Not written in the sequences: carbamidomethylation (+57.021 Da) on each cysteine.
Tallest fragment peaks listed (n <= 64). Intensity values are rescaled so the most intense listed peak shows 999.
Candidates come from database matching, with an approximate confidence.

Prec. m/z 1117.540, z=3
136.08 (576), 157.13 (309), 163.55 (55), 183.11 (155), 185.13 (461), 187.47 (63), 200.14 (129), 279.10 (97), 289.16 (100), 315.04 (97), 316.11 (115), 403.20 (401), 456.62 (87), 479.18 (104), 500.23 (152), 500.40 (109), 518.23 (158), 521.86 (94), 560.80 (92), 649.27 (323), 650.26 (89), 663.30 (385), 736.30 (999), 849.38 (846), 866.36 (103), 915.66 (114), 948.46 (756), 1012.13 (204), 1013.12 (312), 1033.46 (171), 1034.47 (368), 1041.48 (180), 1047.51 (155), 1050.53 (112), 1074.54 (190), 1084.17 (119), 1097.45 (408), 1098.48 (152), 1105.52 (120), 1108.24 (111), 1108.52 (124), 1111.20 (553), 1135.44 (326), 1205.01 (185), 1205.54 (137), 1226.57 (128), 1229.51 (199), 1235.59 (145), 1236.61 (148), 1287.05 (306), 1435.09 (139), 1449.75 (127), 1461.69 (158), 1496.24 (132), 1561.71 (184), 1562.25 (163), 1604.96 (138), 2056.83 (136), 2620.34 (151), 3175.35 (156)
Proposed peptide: FIHSVFDAELSQLQTQVGDTSVVLSMDNNR (90%)
Calculated mass: 3349.6249 Da | Source protein: Keratin, type II cytoskeletal 75 (KRT75, O95678) | Location: 283-312 | Measured neutral mass: 3349.598 Da | Order taken from the database: F1-D19, T20-S21, N29-R30
Marked peaks: y2 (289.16) | internal-DAE (316.11) | y3 (403.20) | y4 (518.23) | y5 (649.27) | y6 (736.30) | y7 (849.38) | y8 (948.46) | y9 (1047.51) | y11 (1235.59) | y11 iso1 (1236.61)

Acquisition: Species: Homo sapiens. Fragmentation: HCD.